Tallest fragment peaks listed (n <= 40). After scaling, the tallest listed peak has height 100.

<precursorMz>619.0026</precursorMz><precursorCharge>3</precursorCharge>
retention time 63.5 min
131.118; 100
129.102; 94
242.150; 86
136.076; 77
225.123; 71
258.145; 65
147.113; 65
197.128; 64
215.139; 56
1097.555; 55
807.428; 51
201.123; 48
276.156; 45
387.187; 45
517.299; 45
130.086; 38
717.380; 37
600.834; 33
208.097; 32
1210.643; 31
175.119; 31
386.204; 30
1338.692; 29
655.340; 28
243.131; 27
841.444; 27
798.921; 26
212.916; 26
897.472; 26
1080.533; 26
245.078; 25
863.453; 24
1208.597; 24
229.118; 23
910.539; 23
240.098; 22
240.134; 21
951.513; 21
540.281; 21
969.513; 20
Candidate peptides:
* LQQQLRELEAELQEK - 0.90
Molecular formula: C79H135N23O28 | Monoisotopic mass: 1853.9847 Da | Precursor mass error: +0.7 ppm | Intensity explained: 44% | Neutral mass: 1853.986 Da | Order taken from the database: L1-Q2, Q3-E9, A10-E11, L12-Q13
Annotation: y1-H2O 129.10 | b2 242.15 | b2-NH3 225.12 | y2-H2O 258.15 | y1 147.11 | y13++ 807.43 | y2 276.16 | y3-NH3 387.19 | y4 517.30 | y1-NH3 130.09 | y6 717.38 | y3-H2O 386.20 | b11 1338.69 | y13-NH3++ 798.92

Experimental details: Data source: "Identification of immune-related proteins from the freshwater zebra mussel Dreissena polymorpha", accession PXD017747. Sampled organism(s): Dreissena polymorpha. Enzyme: trypsin. MS used: Q Exactive HF.